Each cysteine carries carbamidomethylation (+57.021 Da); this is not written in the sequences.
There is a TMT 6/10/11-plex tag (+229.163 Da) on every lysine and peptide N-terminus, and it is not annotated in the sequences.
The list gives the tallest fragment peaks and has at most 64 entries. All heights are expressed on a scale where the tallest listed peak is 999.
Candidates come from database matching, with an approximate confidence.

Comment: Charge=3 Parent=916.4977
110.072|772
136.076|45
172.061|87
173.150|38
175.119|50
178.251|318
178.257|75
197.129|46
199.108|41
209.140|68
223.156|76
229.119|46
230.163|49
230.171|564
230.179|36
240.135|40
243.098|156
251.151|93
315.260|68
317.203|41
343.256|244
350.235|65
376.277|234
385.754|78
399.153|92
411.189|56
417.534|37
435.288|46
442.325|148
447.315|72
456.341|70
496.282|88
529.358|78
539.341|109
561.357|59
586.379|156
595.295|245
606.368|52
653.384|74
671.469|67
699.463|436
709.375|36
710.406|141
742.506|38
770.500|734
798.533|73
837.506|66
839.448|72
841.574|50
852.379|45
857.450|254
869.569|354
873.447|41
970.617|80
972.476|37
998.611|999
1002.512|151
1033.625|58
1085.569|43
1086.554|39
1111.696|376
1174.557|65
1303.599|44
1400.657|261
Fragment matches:
110.072 immonium H
136.076 immonium Y
197.129 int VP
223.156 int LH-CO
229.119 int VE
230.171 whole tag
251.151 int LH
315.260 a1
343.256 b1
376.277 y1
399.153 int PEGD
442.325 b2
529.358 b3
539.341 y2
586.379 b4
653.384 y3
671.469 a5
699.463 b5
710.406 y4
742.506 a6
770.500 b6
839.448 y5
841.574 a7
869.569 b7
970.617 a8
998.611 b8
1002.512 y6
1111.696 b9
1174.557 y8
1303.599 y9
1400.657 y10
Proposed peptides:
#1 LVSGLAVELHVPEGDYEGNYK 0.99
Mods: only the fixed ones | Chemical formula: C119[13C]8H197N27[15N]2O38 | Precursor mass error: +4.7 ppm | Intensity explained: 72% | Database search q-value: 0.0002 | Source protein: Type IV pilus assembly PilZ (Dhaf_4131, B8FTP8) | Species: Desulfitobacterium hafniense | Precursor neutral mass: 2746.471 Da

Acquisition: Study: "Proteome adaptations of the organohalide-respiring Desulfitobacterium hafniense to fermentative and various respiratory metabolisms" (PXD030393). Sample origin: Desulfitobacterium hafniense DCB-2. Conditions of this sample: strain: DCB-2; material: cells; extract: OFF-Gel peptide fraction; fraction: 02. Protease: trypsin. The fragmentation method was HCD, and the measurements were made on Orbitrap Fusion Lumos.